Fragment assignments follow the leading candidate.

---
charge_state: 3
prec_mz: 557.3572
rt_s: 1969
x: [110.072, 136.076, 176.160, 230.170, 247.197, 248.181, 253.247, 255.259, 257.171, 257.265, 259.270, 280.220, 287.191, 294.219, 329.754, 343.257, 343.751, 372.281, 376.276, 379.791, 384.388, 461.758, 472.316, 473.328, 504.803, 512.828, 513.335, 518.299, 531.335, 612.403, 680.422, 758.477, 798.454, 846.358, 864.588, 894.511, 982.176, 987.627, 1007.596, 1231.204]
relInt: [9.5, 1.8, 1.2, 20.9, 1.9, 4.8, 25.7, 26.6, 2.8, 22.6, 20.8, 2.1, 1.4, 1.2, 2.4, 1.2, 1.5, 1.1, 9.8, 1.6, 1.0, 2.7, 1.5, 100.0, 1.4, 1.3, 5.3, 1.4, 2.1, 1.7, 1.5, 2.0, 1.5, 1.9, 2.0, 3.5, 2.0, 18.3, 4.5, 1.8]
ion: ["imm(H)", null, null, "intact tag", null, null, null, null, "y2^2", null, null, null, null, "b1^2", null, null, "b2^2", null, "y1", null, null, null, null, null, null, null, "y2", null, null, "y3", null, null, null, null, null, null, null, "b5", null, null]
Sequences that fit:
  [TMT6plex]-K[TMT6plex]VVSDAVHK[TMT6plex] [secure, 99%]
Modified residues: a TMT 6/10/11-plex tag on the N-terminus, a TMT 6/10/11-plex tag on K1 and a TMT 6/10/11-plex tag on K9
Chemical formula: C67[13C]12H135N16[15N]3O19
Monoisotopic mass: 1669.0495 Da
Precursor mass error: +0.1 ppm
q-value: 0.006
Protein match: Low-temperature-induced 65 kDa protein (KIW84_012911, A0A9D5BIT4)
Neutral mass: 1669.050 Da

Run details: The sample analysed here came from Lathyrus oleraceus subsp. oleraceus. Recorded for this sample: material: seed protein isolate. Digestion was done with trypsin. Recorded on Q Exactive.